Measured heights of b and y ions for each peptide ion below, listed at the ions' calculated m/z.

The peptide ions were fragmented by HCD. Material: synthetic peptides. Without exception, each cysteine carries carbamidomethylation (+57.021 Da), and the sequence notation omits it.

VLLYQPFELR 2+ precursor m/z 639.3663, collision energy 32
<peaks>
175.119|8 y1
213.160|70 b2
288.203|12 y2
326.244|22 b3
331.187|3 y5(2+)
417.246|3 y3
476.748|1 y7(2+)
489.307|2 b4
564.314|3 y4
617.366|1 b5
661.367|100 y5
789.425|35 y6
952.489|67 y7
1065.573|54 y8
1178.657|4 y9
</peaks>

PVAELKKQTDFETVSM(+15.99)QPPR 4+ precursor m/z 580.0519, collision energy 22
<peaks>
175.119|3 y1
185.116|16 y3(2+)
197.128|6 b2
249.145|4 y4(2+)
268.166|2 b3
272.172|8 y2
322.663|18 y5(2+)
366.179|74 y6(2+)
369.224|100 y3
397.208|3 b4
415.713|13 y7(2+)
462.914|6 b12(3+)
466.237|10 y8(2+)
496.596|31 b13(3+)
497.283|56 y4
498.298|15 b9(2+)
510.292|2 b5
529.619|26 b14(3+)
555.811|3 b10(2+)
558.630|27 b15(3+)
607.641|13 b16(3+)
629.346|10 b11(2+)
641.000|3 y16(3+)
644.318|29 y5
650.328|28 b17(3+)
682.679|2 b18(3+)
693.867|15 b12(2+)
707.693|3 y18(3+)
731.350|86 y6
744.391|72 b13(2+)
793.925|69 b14(2+)
830.419|7 y7
837.441|18 b15(2+)
910.959|11 b16(2+)
931.467|3 y8
974.988|10 b17(2+)
</peaks>

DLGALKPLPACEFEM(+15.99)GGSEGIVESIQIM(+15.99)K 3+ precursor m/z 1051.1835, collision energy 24
<peaks>
147.113|22 y1
294.148|46 y2
357.177|19 b4
407.232|40 y3
470.261|48 b5
535.291|51 y4
735.407|30 y6
771.387|20 b14(2+)
808.493|43 b8
864.450|65 y7
963.518|100 y8
1038.474|30 b20(2+)
1095.016|28 b21(2+)
1133.623|55 y10
1144.551|27 b22(2+)
1262.666|29 y11
1349.698|26 y12
1541.767|26 b14
</peaks>

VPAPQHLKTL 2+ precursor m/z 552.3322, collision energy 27
<peaks>
132.102|16 y1
197.128|27 b2
233.150|21 y2
268.166|17 b3
361.245|7 y3
418.753|20 y7(2+)
436.261|26 b8(2+)
454.272|9 y8(2+)
502.798|100 y9(2+)
630.336|6 b6
743.420|14 b7
836.499|36 y7
871.515|9 b8
907.536|32 y8
1004.589|12 y9
</peaks>

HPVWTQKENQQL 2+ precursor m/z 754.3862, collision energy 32
<peaks>
235.119|100 b2
260.160|14 y2
334.187|9 b3
520.267|9 b4
688.839|15 b11(2+)
749.373|16 b6
759.400|12 y6
887.458|13 y7
988.506|20 y8
1174.585|17 y9
1273.654|11 y10
1370.706|11 y11
</peaks>

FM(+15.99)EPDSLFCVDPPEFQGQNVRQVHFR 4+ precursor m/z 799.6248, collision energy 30
<peaks>
175.119|4 y1
295.111|3 b2
424.154|4 b3
459.246|2 y3
581.301|5 y14(3+)
613.652|39 y15(3+)
620.837|2 y10(2+)
684.866|3 y11(2+)
723.265|5 b6
758.400|7 y12(2+)
822.921|4 y13(2+)
836.349|15 b7
871.448|28 y14(2+)
919.974|100 y15(2+)
977.488|11 y16(2+)
983.418|9 b8
1027.022|4 y17(2+)
1107.037|2 y18(2+)
1143.448|2 b9
</peaks>

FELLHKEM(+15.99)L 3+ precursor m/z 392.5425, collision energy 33
<peaks>
132.102|32 y1
277.118|76 b2
279.137|18 y2
337.171|91 y5(2+)
393.713|48 y6(2+)
450.255|21 y7(2+)
514.776|9 y8(2+)
536.275|77 y4
673.334|100 y5
786.418|32 y6
897.483|3 b7
</peaks>